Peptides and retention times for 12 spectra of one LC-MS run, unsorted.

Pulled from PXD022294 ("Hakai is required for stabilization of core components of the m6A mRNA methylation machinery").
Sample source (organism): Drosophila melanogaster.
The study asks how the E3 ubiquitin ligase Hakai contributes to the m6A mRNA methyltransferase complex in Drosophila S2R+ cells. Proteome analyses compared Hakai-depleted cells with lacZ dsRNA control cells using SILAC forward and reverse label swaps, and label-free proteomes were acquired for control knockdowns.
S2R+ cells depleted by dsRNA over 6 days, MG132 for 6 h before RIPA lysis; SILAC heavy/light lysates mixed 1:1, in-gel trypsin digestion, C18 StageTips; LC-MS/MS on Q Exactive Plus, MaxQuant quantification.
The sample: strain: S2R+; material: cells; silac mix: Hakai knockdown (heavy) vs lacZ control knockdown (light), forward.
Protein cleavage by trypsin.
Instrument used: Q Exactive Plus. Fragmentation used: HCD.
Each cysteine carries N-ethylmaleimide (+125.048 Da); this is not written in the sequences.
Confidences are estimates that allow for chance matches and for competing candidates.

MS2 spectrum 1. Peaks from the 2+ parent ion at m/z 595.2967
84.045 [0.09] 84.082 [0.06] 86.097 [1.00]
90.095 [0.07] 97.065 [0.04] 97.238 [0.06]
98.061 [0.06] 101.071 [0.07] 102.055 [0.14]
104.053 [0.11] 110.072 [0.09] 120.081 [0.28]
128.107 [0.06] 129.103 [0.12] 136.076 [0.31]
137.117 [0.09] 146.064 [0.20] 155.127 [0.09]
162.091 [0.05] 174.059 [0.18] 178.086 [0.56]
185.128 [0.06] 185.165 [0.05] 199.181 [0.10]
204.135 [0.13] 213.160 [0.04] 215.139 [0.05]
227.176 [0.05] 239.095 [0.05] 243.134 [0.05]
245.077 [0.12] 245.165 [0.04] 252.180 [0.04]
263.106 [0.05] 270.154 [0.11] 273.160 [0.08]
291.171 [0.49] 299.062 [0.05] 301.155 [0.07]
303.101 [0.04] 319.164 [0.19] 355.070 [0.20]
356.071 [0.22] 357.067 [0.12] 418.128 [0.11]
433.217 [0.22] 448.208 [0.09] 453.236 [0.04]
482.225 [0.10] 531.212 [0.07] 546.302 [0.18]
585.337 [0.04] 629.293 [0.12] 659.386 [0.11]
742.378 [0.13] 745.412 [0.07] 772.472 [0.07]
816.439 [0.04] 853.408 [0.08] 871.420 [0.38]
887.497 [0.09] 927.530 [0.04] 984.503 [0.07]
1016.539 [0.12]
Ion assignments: y2+ (204.14) | y4+ (482.23) | y5+ (629.29) | y6+ (742.38) | y8+ (984.50) | b2+ (319.16) | b3+ (448.21) | b6+ (871.42) | y1-H2O+ (129.10) | b2-H2O+ (301.16) | b6-H2O+ (853.41) | a1+ (178.09) | a2+ (291.17) | internal IE-CO (215.14) | internal IE (243.13) | imm E-H2O (84.05) | imm K-NH3 (84.08) | imm L/I (86.10) | imm E (102.06) | imm F (120.08) | imm Y (136.08)
Suggested sequence: [+42.0106]-YIELFYDGK
Probability: 0.85
Runners-up: none close
RT (min): 145.8

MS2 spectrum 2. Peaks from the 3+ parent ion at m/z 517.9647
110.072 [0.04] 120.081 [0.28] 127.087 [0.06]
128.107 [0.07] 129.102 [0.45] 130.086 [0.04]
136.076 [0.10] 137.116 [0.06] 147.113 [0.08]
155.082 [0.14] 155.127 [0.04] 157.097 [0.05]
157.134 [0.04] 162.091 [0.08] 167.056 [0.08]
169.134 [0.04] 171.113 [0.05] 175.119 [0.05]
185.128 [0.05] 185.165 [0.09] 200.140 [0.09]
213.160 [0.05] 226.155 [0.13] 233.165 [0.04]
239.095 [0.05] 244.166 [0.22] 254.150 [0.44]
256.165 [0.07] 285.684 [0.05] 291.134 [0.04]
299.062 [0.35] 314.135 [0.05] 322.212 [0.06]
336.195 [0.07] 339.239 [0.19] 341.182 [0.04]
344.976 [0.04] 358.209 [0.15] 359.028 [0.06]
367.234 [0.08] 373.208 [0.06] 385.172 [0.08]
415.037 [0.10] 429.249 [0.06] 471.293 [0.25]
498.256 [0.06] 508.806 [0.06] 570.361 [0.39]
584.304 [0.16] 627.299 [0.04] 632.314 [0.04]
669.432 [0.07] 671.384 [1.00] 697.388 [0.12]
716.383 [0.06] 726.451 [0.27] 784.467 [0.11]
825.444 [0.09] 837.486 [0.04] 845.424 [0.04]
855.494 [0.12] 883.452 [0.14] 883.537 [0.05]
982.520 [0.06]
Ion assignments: y1+ (147.11) | y2+ (244.17) | y3+ (358.21) | y4+ (471.29) | y5+ (570.36) | y5++ (285.68) | y6+ (669.43) | y7+ (726.45) | y8+ (855.49) | b2+ (200.14) | b6+ (584.30) | b7+ (697.39) | b9+ (883.45) | b10+ (982.52) | y1-H2O+ (129.10) | y1-NH3+ (130.09) | y2-H2O+ (226.16) | y3-NH3+ (341.18) | internal GVV (256.17) | internal PTD (314.14) | internal PTDA (385.17) | internal PTDAL (498.26) | internal PTDALQ[+0.9840] (627.30)
Suggested sequence: AKPTDALQ[+0.9840]GVVLNPK
Probability: 0.99
Runners-up: none close
RT (min): 85.2

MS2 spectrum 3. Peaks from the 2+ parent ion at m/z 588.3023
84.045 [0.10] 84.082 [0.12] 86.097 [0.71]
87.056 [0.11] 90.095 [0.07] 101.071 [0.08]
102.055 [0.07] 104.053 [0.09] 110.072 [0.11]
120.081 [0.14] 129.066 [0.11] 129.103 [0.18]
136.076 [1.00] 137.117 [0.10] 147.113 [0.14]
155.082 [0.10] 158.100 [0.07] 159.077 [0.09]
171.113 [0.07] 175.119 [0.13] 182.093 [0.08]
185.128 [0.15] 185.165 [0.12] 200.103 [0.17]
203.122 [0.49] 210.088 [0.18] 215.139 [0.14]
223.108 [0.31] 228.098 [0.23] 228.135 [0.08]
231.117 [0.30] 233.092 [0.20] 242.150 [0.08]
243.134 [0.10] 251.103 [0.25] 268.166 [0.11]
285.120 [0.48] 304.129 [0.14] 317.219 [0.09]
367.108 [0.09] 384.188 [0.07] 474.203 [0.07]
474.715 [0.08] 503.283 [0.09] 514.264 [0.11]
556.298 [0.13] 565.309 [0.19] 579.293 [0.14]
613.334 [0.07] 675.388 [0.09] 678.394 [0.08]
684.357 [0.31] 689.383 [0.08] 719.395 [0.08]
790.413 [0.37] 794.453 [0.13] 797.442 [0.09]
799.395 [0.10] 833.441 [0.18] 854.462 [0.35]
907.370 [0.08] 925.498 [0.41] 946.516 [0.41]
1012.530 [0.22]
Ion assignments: y1+ (185.13) | y4+ (556.30) | y5+ (684.36) | y6+ (797.44) | y7+ (854.46) | y8+ (925.50) | y9+ (1012.53) | b2+ (251.10) | b2-H2O+ (233.09) | b3-H2O+ (304.13) | a2+ (223.11) | prec-H2O++ (579.29) | internal AGL (242.15) | imm E-H2O (84.05) | imm L/I (86.10) | imm Q (101.07) | imm E (102.06) | imm Y (136.08)
Suggested sequence: YSAGLQELER[+10.0083]
Probability: 0.99
Runners-up: none close
RT (min): 65.8

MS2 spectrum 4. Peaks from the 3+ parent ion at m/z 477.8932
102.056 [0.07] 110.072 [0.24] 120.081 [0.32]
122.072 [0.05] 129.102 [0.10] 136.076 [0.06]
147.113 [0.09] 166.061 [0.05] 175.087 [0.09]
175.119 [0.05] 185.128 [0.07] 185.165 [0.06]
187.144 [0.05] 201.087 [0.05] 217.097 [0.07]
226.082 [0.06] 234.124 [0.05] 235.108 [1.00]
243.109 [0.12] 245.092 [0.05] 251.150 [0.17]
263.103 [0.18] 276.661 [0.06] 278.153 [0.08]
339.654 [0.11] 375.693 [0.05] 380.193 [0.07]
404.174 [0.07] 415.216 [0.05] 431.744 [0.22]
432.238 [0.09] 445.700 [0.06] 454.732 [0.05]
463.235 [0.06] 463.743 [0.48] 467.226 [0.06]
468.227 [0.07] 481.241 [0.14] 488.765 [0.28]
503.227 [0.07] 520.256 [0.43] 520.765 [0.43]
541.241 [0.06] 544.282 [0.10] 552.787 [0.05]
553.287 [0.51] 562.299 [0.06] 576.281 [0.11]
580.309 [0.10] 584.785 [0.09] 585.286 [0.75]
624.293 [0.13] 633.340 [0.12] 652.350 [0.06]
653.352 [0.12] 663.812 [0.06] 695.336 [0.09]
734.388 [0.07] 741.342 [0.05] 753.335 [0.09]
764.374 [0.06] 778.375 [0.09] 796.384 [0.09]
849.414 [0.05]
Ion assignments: y1+ (185.13) | y6++ (415.22) | y7++ (463.74) | y8++ (520.77) | y9++ (585.29) | b2+ (263.10) | y7-CH4SO++ (431.74) | y8-CH4SO++ (488.77) | y9-CH4SO++ (553.29) | y9-H2O++ (576.28) | b2-H2O+ (245.09) | a2+ (235.11) | imm E (102.06) | imm F (120.08) | imm Y (136.08)
Suggested sequence: DFENPAR[+10.0083]PM[+15.9949]YR[+10.0083]
Probability: 0.98
Runners-up: none close
RT (min): 46.4

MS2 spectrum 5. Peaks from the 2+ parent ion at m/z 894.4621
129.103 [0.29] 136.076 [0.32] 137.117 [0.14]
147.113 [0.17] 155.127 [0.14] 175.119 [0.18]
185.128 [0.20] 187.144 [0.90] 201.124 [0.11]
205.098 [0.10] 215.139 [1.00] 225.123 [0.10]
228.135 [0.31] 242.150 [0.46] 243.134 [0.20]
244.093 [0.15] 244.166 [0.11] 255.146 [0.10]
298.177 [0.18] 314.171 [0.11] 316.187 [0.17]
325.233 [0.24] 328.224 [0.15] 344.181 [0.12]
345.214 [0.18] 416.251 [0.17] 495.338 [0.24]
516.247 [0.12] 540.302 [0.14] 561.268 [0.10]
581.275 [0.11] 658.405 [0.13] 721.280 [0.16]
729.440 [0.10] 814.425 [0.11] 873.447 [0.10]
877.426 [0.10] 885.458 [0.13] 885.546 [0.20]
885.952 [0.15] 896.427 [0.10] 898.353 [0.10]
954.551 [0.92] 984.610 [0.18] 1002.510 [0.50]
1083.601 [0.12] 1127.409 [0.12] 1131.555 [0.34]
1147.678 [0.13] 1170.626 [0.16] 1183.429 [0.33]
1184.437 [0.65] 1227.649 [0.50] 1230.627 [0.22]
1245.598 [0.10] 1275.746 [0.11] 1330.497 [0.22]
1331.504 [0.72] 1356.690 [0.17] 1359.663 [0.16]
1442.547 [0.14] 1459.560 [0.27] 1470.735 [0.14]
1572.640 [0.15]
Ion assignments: y1+ (155.13) | y3+ (325.23) | y5+ (495.34) | y6+ (658.41) | y7+ (729.44) | y9+ (954.55) | y10+ (1083.60) | y11+ (1170.63) | y12+ (1227.65) | y13+ (1356.69) | y14+ (1470.74) | b2+ (205.10) | b5+ (561.27) | y1-H2O+ (137.12) | prec-H2O++ (885.46) | prec-NH3++ (885.95) | internal GIG (228.14) | imm Y (136.08)
Suggested sequence: FGLNEGSEPQAYGIGLK[+8.0142]
Probability: 0.99
Runners-up: none close
RT (min): 107.1

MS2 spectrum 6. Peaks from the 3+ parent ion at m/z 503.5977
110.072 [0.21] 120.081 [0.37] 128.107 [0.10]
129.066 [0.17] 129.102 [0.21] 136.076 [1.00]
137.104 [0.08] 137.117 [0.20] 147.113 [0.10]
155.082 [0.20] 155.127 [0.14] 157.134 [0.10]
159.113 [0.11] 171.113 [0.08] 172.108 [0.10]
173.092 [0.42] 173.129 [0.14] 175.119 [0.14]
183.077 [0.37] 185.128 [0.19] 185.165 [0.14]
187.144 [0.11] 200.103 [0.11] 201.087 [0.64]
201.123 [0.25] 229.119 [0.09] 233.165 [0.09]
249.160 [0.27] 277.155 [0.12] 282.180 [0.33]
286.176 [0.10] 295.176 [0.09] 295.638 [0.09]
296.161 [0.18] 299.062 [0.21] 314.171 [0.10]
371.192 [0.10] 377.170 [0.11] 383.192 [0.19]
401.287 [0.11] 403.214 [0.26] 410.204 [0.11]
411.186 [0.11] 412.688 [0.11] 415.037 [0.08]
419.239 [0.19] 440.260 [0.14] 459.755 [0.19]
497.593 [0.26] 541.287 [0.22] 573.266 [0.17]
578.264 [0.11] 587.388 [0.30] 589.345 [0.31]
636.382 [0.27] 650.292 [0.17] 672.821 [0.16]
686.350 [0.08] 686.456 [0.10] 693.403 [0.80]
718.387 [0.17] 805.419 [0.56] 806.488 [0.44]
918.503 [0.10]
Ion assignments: y1+ (185.13) | y2+ (282.18) | y3+ (419.24) | y5+ (589.35) | y5++ (295.18) | y6+ (718.39) | y7+ (805.42) | y7++ (403.21) | y8+ (918.50) | y8++ (459.76) | y9++ (541.29) | b2+ (200.10) | b2-NH3+ (183.08) | b4-H2O+ (410.20) | b4-NH3+ (411.19) | b5-H2O+ (573.27) | b6-H2O+ (686.35) | a2+ (172.11) | prec-H2O+++ (497.59) | imm H (110.07) | imm Y (136.08)
Suggested sequence: QADIYLSEGLHPR[+10.0083]
Probability: 0.99
Runners-up: none close
RT (min): 70.9

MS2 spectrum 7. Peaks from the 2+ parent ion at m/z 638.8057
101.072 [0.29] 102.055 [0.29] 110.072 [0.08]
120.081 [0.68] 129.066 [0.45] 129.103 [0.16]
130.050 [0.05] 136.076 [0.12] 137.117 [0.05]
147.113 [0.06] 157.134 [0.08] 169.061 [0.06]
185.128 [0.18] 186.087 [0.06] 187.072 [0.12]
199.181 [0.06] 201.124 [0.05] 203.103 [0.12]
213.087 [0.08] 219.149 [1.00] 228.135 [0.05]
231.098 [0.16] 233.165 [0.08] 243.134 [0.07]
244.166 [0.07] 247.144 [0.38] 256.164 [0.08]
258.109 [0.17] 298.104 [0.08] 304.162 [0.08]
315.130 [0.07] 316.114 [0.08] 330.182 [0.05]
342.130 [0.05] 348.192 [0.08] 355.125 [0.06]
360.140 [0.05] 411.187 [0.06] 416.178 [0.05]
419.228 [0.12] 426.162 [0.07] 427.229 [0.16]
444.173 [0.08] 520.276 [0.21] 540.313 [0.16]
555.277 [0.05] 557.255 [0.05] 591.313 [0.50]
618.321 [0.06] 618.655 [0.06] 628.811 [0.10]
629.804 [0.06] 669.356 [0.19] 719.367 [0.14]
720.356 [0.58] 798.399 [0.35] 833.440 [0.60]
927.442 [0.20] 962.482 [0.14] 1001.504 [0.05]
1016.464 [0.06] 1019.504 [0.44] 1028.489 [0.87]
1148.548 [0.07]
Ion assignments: y1+ (185.13) | y2+ (256.16) | y3+ (419.23) | y4+ (520.28) | y5+ (591.31) | y6+ (720.36) | y7+ (833.44) | y8+ (962.48) | y9+ (1019.50) | y10+ (1148.55) | b2+ (129.07) | b3+ (258.11) | b4+ (315.13) | b5+ (444.17) | b6+ (557.26) | b5-H2O+ (426.16) | a2+ (101.07) | a5+ (416.18) | prec-H2O++ (629.80) | internal EGE-H2O (298.10) | internal EGE (316.11) | imm E (102.06) | imm Y (136.08)
Suggested sequence: GAEGELEATYAR[+10.0083]
Probability: 0.99
Runners-up: none close
RT (min): 55.3

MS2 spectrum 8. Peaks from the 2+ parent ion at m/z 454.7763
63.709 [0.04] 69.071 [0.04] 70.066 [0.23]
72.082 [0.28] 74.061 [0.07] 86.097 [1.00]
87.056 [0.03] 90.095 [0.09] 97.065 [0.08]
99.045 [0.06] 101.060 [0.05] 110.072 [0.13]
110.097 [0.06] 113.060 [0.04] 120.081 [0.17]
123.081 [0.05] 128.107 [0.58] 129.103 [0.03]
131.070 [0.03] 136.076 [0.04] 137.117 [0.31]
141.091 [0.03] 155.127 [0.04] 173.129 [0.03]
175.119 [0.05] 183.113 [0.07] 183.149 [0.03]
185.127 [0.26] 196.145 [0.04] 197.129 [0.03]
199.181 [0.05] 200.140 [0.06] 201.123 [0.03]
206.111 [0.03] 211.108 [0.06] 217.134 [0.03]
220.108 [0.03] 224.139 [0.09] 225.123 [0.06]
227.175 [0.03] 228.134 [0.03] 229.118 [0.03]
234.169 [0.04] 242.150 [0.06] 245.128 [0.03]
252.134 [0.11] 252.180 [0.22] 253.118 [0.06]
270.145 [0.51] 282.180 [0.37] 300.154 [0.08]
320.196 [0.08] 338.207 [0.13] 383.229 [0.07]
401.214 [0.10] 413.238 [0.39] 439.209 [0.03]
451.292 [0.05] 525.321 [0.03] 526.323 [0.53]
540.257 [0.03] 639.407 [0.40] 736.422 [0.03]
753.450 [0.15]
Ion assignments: y2+ (300.15) | y3+ (413.24) | y4+ (526.32) | b2+ (185.13) | b4+ (383.23) | internal ATP-H2O (252.13) | internal ATP (270.15) | imm P (70.07) | imm T (74.06) | imm L/I (86.10)
Suggested sequence: IATPILDR[+10.0083]
Probability: 0.90
Runners-up: none close
RT (min): 115.7

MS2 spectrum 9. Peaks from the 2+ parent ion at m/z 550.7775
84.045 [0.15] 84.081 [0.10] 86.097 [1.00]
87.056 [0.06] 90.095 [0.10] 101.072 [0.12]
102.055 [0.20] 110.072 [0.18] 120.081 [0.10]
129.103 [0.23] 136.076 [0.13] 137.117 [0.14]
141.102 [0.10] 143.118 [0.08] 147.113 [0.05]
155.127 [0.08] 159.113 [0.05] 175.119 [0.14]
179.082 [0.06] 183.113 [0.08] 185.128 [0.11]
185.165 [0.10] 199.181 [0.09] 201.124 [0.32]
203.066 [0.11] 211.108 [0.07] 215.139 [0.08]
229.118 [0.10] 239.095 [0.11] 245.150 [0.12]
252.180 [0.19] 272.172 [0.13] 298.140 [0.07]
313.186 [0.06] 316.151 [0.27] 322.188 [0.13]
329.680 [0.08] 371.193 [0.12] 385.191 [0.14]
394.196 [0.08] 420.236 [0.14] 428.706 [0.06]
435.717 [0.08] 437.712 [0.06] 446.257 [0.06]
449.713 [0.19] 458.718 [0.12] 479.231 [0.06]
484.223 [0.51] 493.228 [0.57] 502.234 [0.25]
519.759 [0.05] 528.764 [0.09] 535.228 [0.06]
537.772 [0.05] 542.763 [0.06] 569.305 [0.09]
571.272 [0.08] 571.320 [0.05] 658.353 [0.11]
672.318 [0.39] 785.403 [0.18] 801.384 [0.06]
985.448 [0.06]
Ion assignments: y1+ (185.13) | y2+ (313.19) | y4+ (571.27) | y5+ (672.32) | y6+ (785.40) | b2+ (203.07) | b3+ (316.15) | b3-H2O+ (298.14) | imm E-H2O (84.05) | imm L/I (86.10) | imm Q (101.07) | imm E (102.06)
Suggested sequence: SDLLTEEQR[+10.0083]
Probability: 0.99
Runners-up: none close
RT (min): 43.5

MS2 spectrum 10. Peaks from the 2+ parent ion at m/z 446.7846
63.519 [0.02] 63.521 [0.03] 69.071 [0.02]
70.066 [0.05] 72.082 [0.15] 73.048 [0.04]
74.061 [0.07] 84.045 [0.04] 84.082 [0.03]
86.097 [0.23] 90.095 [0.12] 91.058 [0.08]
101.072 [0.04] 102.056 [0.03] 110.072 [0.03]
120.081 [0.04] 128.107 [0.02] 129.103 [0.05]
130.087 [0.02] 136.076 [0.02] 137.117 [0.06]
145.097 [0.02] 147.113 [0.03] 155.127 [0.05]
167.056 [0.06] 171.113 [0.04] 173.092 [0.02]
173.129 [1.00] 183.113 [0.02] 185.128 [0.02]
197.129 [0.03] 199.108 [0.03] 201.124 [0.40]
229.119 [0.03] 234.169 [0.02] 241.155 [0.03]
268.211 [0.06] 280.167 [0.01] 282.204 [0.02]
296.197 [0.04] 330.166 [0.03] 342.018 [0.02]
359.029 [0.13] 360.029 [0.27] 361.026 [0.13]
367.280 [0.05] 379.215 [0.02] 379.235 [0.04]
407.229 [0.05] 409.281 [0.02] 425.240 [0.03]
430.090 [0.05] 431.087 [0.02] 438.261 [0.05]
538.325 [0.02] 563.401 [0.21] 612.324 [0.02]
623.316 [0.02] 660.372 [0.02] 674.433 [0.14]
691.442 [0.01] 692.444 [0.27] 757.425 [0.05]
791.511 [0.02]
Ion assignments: y1+ (155.13) | y2+ (268.21) | y3+ (367.28) | y5+ (563.40) | y5++ (282.20) | y6+ (692.44) | y7+ (791.51) | b2+ (201.12) | b3+ (330.17) | y1-H2O+ (137.12) | y6-H2O+ (674.43) | b2-H2O+ (183.11) | a1+ (74.06) | a2+ (173.13) | internal PV (197.13) | internal VE (229.12) | internal PVV (296.20) | internal PVVI (409.28) | internal VEPV (425.24) | imm P (70.07) | imm V (72.08) | imm E-H2O (84.05) | imm L/I (86.10) | imm E (102.06)
Suggested sequence: TVEPVVIK[+8.0142]
Probability: 0.99
Runners-up: none close
RT (min): 50.5

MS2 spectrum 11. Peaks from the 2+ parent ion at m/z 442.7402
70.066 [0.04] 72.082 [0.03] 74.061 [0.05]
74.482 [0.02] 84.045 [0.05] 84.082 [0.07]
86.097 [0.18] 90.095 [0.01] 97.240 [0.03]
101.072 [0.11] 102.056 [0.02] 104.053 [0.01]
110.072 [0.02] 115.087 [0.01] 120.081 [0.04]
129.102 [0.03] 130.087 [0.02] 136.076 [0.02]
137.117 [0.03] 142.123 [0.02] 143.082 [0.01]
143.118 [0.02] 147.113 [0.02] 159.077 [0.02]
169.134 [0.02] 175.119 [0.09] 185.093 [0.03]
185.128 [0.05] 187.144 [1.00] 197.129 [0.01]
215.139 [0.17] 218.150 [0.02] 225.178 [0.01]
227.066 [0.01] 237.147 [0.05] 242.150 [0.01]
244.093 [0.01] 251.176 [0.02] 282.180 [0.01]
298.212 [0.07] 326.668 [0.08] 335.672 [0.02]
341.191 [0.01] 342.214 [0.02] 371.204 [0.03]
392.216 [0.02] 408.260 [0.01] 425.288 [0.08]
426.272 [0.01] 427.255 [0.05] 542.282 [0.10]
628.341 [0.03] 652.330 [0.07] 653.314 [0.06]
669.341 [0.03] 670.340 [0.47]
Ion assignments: y1+ (185.13) | y2+ (298.21) | y3+ (427.26) | y4+ (542.28) | y5+ (670.34) | y5++ (335.67) | y6++ (392.22) | b2+ (215.14) | y5-H2O+ (652.33) | y5-NH3+ (653.31) | y5-H2O++ (326.67) | b2-H2O+ (197.13) | a1+ (74.06) | a2+ (187.14) | internal IQ (242.15) | internal QD (244.09) | imm E-H2O (84.05) | imm L/I (86.10) | imm Q (101.07) | imm E (102.06)
Suggested sequence: TIQDEIR[+10.0083]
Probability: 0.99
Runners-up: none close
RT (min): 37.5

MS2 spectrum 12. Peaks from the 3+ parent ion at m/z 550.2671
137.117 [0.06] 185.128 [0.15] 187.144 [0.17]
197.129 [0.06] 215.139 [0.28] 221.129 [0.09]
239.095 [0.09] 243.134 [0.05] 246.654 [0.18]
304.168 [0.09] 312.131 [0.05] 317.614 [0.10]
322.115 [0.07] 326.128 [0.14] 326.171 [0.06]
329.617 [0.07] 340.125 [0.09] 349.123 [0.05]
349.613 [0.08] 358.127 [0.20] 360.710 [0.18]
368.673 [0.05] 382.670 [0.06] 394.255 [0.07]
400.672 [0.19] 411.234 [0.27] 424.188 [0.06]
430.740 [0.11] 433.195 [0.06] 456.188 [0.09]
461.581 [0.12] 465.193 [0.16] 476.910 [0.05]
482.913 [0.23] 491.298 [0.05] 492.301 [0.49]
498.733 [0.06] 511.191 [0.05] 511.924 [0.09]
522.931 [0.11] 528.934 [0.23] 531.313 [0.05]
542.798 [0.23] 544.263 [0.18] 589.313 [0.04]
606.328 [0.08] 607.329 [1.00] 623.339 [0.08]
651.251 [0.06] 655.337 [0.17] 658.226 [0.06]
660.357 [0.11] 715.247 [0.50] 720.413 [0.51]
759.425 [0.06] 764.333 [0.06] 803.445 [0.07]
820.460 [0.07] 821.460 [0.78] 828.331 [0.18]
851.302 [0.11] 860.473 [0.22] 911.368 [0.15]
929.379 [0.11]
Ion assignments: y1+ (185.13) | y4+ (492.30) | y4++ (246.65) | y5+ (607.33) | y5++ (304.17) | y6+ (720.41) | y6++ (360.71) | y7+ (821.46) | y7++ (411.23) | y12++ (655.34) | y13+++ (482.91) | y14+++ (511.92) | b3+ (340.13) | b5+ (511.19) | b6+ (658.23) | b6++ (329.62) | b7+ (715.25) | b7++ (358.13) | b8+ (828.33) | b9+ (929.38) | b9++ (465.19) | y5-H2O+ (589.31) | y7-H2O+ (803.45) | y12-CH4SO++ (623.34) | b3-H2O+ (322.12) | b7-CH4SO+ (651.25) | b7-H2O++ (349.12) | b7-NH3++ (349.61) | b8-CH4SO+ (764.33) | b9-H2O+ (911.37) | b9-H2O++ (456.19) | a3+ (312.13) | prec-CH4SO+++ (528.93) | prec-H2O+++ (544.26) | internal LT-CO (187.14) | internal LT-H2O (197.13) | internal LT (215.14)
Suggested sequence: DSHGNM[+15.9949]GLTIDGNK[+8.0142]R[+10.0083]
Probability: 0.99
Runners-up: none close
RT (min): 25.0